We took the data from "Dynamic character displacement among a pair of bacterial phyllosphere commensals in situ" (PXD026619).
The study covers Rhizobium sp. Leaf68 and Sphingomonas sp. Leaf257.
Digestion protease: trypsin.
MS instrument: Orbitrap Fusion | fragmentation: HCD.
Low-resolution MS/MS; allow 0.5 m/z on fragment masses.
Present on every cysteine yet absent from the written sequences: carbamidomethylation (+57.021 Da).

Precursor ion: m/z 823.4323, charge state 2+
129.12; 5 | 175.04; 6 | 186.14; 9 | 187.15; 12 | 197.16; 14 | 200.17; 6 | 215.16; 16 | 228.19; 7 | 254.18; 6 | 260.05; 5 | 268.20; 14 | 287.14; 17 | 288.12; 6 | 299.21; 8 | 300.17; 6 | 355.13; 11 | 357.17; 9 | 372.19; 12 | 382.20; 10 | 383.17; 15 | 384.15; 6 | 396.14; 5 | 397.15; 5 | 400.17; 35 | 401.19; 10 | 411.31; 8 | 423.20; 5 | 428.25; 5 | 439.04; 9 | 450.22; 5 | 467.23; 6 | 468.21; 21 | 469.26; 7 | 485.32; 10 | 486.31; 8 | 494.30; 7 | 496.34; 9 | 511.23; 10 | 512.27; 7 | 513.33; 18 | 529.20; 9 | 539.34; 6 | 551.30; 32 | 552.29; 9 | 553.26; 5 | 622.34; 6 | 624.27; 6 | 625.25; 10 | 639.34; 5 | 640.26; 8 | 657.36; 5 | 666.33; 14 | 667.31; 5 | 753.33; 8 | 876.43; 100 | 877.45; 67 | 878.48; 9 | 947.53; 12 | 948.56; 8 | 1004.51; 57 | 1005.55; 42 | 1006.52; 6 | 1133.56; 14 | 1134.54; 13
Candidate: ITANLEGAPIDTQFR [confident, 99%]
Mods: none; Calculated monoisotopic mass: 1644.8471 Da; Mass error: +1.8 ppm; Intensity explained: 68%; Backbone bonds with an ion: 10 of 14; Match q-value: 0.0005
Assigned peaks:
129.12; 5 (?) | 175.04; 6 (y1) | 186.14; 9 (?) | 187.15; 12 (a2) | 197.16; 14 (b2-H2O) | 200.17; 6 (?) | 215.16; 16 (b2) | 228.19; 7 (?) | 254.18; 6 (?) | 260.05; 5 (?) | 268.20; 14 (b3-H2O) | 287.14; 17 (?) | 288.12; 6 (?) | 299.21; 8 (?) | 300.17; 6 (?) | 355.13; 11 (?) | 357.17; 9 (?) | 372.19; 12 (a4) | 382.20; 10 (b4-H2O) | 383.17; 15 (b4-NH3) | 384.15; 6 (?) | 396.14; 5 (?) | 397.15; 5 (?) | 400.17; 35 (b4) | 401.19; 10 (b4 iso1) | 411.31; 8 (?) | 423.20; 5 (?) | 428.25; 5 (?) | 439.04; 9 (y7^2) | 450.22; 5 (y3) | 467.23; 6 (?) | 468.21; 21 (?) | 469.26; 7 (?) | 485.32; 10 (a5) | 486.31; 8 (?) | 494.30; 7 (?) | 496.34; 9 (b5-NH3) | 511.23; 10 (?) | 512.27; 7 (?) | 513.33; 18 (b5) | 529.20; 9 (?) | 539.34; 6 (?) | 551.30; 32 (y4) | 552.29; 9 (y4 iso1) | 553.26; 5 (?) | 622.34; 6 (?) | 624.27; 6 (b6-H2O) | 625.25; 10 (b6-NH3) | 639.34; 5 (?) | 640.26; 8 (?) | 657.36; 5 (?) | 666.33; 14 (y5) | 667.31; 5 (y5 iso1) | 753.33; 8 (b8-NH3) | 876.43; 100 (y7) | 877.45; 67 (y7 iso1) | 878.48; 9 (?) | 947.53; 12 (y8) | 948.56; 8 (y8 iso1) | 1004.51; 57 (y9) | 1005.55; 42 (y9 iso1) | 1006.52; 6 (?) | 1133.56; 14 (y10) | 1134.54; 13 (?)